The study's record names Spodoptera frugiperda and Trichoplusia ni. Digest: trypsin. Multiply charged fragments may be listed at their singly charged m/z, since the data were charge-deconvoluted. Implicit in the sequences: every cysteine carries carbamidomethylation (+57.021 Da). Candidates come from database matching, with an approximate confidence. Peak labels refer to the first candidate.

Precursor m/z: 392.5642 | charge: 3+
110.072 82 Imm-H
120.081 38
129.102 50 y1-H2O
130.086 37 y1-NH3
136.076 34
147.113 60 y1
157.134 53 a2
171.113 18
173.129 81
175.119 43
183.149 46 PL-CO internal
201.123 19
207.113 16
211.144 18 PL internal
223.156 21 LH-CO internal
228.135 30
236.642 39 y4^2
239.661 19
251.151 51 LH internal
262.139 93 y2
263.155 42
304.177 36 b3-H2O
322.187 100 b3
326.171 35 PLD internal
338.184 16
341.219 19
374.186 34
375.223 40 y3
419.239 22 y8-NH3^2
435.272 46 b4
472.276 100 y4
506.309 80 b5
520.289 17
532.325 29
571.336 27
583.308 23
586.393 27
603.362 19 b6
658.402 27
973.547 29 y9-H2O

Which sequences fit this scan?
ALHLAPTPLDK
Chance of being right: 99%
Also possible: none

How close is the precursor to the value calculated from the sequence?
The error is -0.2 ppm relative to the theoretical m/z of 392.5643.